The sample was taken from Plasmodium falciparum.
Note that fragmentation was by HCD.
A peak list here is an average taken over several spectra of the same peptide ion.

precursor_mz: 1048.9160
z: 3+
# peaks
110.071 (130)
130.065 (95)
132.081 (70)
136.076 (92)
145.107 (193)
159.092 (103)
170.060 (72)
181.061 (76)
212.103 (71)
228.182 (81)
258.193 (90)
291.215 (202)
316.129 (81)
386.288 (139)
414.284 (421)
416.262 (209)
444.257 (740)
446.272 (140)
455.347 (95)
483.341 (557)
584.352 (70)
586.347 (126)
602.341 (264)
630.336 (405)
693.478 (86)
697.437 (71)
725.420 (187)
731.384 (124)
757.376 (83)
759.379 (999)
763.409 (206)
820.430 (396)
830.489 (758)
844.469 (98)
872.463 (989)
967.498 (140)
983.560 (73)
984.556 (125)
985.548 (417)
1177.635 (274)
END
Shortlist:
1. [iTRAQ4plex]-IGEWELIQESGVPLK[iTRAQ4plex]PLFGPGYTGIR (99%)
Mods: an iTRAQ 4-plex tag on the N-terminus and an iTRAQ 4-plex tag on K15
Theoretical neutral mass: 3143.7263 Da
Backbone bonds with an ion: 13 of 25
Residues the ladder does not order: G2-E3, Q8-V12, P13-L14, P16-L17, P20-Y22, T23-R26
Interpreted peaks:
Y immonium 136.076
whole tag 145.107
W immonium 159.092
int GPG 212.103
b(1) 258.193
int EW 316.129
int LK[iTRAQ4plex] 386.288
a(3) 416.262
b(3) 444.257
y(4) 446.272
int PLK[iTRAQ4plex] 483.341
a(4) 602.341
b(4) 630.336
int PLK[iTRAQ4plex]PL 693.478
y(12)++ 725.420
a(5) 731.384
b(5) 759.379
y(7) 763.409
y(8) 820.430
y(14)++ 830.489
a(6) 844.469
b(6) 872.463
y(9) 967.498
b(15)++ 984.556
b(7) 985.548
y(11) 1177.635